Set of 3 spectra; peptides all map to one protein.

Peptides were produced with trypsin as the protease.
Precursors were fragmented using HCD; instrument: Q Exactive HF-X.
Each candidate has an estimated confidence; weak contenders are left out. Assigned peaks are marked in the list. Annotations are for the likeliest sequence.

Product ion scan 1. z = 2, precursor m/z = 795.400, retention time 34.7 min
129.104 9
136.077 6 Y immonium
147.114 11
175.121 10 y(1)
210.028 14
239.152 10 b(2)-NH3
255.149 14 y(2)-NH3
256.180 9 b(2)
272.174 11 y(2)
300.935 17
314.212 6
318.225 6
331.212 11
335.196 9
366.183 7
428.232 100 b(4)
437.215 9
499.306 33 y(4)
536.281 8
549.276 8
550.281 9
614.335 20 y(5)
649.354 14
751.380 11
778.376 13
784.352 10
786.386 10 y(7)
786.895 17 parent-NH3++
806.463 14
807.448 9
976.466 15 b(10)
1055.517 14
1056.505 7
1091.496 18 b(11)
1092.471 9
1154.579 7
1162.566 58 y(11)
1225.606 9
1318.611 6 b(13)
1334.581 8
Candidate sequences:
1. VRGN(deam)GGYVGDDNIPR (prob. 99%)

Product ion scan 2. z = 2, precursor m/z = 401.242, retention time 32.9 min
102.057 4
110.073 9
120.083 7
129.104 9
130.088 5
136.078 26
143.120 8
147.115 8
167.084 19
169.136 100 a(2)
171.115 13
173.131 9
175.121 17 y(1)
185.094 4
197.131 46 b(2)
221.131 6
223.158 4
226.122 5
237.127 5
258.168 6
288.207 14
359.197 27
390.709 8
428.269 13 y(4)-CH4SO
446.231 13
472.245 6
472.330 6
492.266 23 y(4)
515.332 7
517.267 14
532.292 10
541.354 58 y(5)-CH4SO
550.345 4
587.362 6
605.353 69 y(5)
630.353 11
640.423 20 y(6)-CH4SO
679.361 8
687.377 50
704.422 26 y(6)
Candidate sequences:
1. PVIAM(ox)VR (prob. 98%)

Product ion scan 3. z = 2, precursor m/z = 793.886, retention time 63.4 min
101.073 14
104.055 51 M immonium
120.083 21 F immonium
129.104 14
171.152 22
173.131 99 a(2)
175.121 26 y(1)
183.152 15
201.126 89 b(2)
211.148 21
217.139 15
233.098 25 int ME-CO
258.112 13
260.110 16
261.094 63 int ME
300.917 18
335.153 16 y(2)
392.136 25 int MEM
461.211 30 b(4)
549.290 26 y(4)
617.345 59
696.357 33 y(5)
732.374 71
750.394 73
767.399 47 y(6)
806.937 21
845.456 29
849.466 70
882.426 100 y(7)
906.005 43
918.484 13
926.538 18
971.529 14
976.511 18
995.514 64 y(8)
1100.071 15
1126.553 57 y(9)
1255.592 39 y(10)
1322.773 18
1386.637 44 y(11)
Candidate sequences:
1. TVMEMIDAFTIC(cam)R (prob. 99%)

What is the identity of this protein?
1,4-dihydroxy-2-naphthoyl-CoA synthase (menB, A0A1D2LP08, Brochothrix thermosphacta).

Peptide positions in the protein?
TVMEMIDAFTICR (41-53), VRGNGGYVGDDNIPR (79-93), PVIAMVR (109-115).

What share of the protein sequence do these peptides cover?
35 of the 273 residues, or 13%.